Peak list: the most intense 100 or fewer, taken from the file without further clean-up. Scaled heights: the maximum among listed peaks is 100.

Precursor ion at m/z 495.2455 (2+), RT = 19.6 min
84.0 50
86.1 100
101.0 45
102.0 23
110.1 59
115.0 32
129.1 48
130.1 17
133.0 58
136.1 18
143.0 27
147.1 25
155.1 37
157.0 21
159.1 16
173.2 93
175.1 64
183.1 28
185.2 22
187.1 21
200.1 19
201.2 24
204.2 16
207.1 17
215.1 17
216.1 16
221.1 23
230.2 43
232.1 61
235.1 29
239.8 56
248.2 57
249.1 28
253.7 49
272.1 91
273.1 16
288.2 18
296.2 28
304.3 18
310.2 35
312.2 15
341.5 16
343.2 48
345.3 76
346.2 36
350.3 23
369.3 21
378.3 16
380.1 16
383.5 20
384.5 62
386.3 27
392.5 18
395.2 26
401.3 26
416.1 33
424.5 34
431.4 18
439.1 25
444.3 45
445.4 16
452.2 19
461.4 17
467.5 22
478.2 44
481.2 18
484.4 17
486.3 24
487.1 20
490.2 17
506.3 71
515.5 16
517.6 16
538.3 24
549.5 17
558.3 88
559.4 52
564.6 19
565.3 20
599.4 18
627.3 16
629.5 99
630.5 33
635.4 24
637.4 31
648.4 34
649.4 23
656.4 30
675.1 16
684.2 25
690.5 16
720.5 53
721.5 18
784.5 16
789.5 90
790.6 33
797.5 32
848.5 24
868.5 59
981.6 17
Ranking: {"EAC(+57.02)ANVLGR": "99%"}
Calculated mass: 988.4760 Da; Mass error: +0.4 ppm; Species: Toxoplasma gondii
Ions assigned: imm. L/I at 86.1, a2 at 173.2, y1 at 175.1, b2-H2O at 183.1, b2 at 201.2, y2-NH3 at 215.1, y2 at 232.1, y3 at 345.3, y7++ at 395.2, y4 at 444.3, y4 M+1 at 445.4, parent-H2O++ at 486.3, y5 at 558.3, b6-H2O at 627.3, y6 at 629.5, y6 M+1 at 630.5, y7 at 789.5, y7 M+1 at 790.6

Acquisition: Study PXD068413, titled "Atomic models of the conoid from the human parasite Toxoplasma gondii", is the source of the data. The sample is from Toxoplasma gondii. Peptides were generated by digestion with trypsin. The peptides were measured on Orbitrap Eclipse. Fragment m/z values are accurate only to about 0.5.